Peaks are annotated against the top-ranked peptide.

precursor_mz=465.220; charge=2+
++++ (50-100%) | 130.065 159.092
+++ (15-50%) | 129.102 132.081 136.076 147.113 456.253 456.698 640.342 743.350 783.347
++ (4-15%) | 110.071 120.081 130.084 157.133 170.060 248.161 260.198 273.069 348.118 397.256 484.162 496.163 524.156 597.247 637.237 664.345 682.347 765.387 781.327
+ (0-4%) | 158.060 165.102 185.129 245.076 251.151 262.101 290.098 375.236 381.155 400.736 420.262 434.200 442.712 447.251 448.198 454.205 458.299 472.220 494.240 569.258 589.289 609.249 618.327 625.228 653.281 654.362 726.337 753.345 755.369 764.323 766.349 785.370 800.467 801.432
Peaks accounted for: y1 +K (147.113); y2 +L (260.198); y3 +H (397.256); y5 +NE (640.342); y6 +C (743.350); b2 +WC (290.098); y1-H2O (129.102); y1-NH3 (130.084); a2 (262.101); internal-NEH (381.155); internal-CNEH (484.162); internal-NEHL (494.240); H immonium (110.071); W immonium (159.092)
Peptide candidates:
1. WCNEHLK - 0.95
Molecular formula: C41H60N12O11S
Theoretical neutral mass: 928.4225 Da
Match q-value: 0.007
Residues whose order the peaks leave open: N3-E4

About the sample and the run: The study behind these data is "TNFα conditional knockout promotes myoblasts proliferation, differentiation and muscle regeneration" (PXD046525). Sample from Mus musculus. Sample details: material: primary myoblasts; genotype: floxed control (Tnf flox); time: 2 days differentiation; extract: nuclear protein fraction. Protease: trypsin. MS instrument: Orbitrap Exploris 480 | fragmentation: HCD.